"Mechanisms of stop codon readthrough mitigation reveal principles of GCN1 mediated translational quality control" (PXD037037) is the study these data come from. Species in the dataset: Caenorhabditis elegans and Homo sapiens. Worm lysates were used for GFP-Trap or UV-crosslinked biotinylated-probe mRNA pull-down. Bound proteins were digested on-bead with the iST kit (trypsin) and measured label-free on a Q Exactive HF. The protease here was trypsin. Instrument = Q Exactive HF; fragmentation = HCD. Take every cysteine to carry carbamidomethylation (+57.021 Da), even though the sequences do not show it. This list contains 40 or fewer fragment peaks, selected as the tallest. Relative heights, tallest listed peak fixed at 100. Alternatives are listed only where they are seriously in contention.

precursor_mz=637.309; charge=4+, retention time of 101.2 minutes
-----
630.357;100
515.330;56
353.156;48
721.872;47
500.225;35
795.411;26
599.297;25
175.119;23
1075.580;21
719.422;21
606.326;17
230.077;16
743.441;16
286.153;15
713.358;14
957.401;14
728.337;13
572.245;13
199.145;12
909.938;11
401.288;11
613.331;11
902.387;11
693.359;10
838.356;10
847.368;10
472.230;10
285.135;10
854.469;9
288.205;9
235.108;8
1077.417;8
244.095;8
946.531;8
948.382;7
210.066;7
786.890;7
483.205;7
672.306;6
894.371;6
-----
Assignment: TNHFVEGGDFGNREDQIN[Deamidated]NLLR (0.95)
Mods: deamidation on N18 | Formula: C108H164N34O38 | Calculated monoisotopic mass: 2545.1946 Da | Explained intensity: 81% | Bonds covered: 14 of 21 | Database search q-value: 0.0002 | Organism: Caenorhabditis elegans
Fragment ions: 175.119 y1, 288.205 y2, 401.288 y3, 515.330 y4, 630.357 y5, 743.441 y6, 693.359 y11^2, 721.872 y12^2, 795.411 y13^2, 909.938 y16^2, 353.156 b3, 500.225 b4, 599.297 b5, 728.337 b6, 957.401 b9, 838.356 b15^2, 902.387 b16^2, 613.331 y5-NH3, 854.469 y7-NH3, 713.358 y12-NH3^2, 786.890 y13-NH3^2, 572.245 b11-H2O^2, 472.230 a4, 230.077 int(N[Deamidated]N), 244.095 int(DQ), 285.135 int(HF), 286.153 int(RE)